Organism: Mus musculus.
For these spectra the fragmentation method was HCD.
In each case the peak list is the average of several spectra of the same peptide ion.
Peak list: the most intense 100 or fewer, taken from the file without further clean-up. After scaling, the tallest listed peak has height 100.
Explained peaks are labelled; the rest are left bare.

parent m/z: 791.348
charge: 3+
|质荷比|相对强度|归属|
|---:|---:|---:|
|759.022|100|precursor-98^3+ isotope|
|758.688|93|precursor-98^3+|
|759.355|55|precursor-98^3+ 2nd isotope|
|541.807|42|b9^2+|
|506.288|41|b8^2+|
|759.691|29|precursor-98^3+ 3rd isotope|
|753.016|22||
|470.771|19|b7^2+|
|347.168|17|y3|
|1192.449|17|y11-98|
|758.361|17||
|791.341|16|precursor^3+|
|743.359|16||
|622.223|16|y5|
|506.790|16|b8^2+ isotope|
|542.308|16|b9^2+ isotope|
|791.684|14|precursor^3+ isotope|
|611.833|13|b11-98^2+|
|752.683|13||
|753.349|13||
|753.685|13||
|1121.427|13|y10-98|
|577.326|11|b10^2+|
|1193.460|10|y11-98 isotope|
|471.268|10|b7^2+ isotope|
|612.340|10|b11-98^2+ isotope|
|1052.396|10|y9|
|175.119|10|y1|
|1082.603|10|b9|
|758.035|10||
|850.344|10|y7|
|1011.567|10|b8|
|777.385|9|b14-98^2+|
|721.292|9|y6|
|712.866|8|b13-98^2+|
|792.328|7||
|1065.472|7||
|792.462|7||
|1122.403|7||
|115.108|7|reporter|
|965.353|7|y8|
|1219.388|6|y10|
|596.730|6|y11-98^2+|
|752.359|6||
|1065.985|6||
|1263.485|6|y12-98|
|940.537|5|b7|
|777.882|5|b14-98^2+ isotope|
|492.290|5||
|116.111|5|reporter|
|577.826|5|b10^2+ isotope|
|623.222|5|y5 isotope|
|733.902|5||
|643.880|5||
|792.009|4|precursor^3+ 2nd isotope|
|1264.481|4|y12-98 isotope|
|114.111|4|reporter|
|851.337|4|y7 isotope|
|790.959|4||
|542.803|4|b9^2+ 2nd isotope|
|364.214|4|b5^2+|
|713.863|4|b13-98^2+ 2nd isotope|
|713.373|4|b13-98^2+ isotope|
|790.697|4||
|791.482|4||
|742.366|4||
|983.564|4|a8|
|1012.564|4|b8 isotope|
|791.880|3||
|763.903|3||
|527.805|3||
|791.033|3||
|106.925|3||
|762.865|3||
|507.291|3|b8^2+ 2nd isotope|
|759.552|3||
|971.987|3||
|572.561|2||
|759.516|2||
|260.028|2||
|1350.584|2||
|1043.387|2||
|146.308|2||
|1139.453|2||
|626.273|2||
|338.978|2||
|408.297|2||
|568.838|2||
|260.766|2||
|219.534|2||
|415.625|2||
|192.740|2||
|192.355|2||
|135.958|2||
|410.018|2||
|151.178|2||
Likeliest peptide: [+144.1021]-TVRPEVNAAAS[+79.9663]SDEVC[+57.0215]DGDR [0.95]
Mods: an iTRAQ 4-plex tag on the N-terminus, phosphorylation on S11 and carbamidomethylation on C16
Elemental formula: C88[13C]3H151N29[15N]O40PS
Theoretical neutral mass: 2371.0233 Da
Bonds covered: 12 of 19
Species: Mus musculus
Order taken from the database: T1-E5, V6-N7, C16-D17, G18-D19